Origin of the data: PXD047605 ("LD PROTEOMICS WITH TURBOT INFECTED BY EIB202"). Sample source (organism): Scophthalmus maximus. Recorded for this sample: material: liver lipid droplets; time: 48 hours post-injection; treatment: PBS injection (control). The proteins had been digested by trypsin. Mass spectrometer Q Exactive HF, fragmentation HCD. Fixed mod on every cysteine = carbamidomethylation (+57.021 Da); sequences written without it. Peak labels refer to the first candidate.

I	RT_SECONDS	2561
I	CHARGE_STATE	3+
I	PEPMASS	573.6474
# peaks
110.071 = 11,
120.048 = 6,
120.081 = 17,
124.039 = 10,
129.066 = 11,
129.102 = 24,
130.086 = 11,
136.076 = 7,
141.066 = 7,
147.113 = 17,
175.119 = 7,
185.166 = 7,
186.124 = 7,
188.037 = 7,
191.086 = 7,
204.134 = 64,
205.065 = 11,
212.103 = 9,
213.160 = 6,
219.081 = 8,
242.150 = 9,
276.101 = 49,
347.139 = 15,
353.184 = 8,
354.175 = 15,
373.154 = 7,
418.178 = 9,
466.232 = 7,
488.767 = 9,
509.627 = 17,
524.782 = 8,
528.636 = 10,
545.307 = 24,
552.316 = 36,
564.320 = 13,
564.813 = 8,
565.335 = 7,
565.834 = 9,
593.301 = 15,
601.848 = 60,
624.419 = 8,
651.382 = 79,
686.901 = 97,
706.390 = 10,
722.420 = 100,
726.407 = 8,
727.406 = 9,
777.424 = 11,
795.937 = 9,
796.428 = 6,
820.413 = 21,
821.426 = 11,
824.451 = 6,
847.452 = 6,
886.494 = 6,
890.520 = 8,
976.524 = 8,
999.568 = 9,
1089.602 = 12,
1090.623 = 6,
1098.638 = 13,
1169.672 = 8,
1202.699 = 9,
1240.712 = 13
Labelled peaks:
147.11,y1
204.13,y2
466.23,y4
820.41,y8
976.52,y9
488.77,y9²⁺
1089.60,y10
545.31,y10²⁺
1202.70,y11
601.85,y11²⁺
651.38,y12²⁺
686.90,y13²⁺
722.42,y14²⁺
795.94,y15²⁺
824.45,y16²⁺
129.07,b2
276.10,b3
347.14,b4
418.18,b5
129.10,y1-H2O
130.09,y1-NH3
186.12,y2-H2O
353.18,y7-H2O²⁺
212.10,b3-CH4SO
354.18,b5-CH4SO
552.32,prec-CH4SO³⁺
185.17,internal-VI-CO
191.09,internal-M(+15.99)A-CO
205.07,internal-GM(+15.99)
213.16,internal-VI
219.08,internal-M(+15.99)A
242.15,internal-AAV
120.08,imm F
Hits:
1. AGM(+15.99)AAVILRPGLSFDGK 0.99
Formula: C76H127N21O22S
Monoisotopic mass: 1717.9185 Da
Error: +1.1 ppm
Bond coverage: 12 of 16
Measured neutral mass: 1717.920 Da
Residues the ladder does not order: P10-S13, F14-D15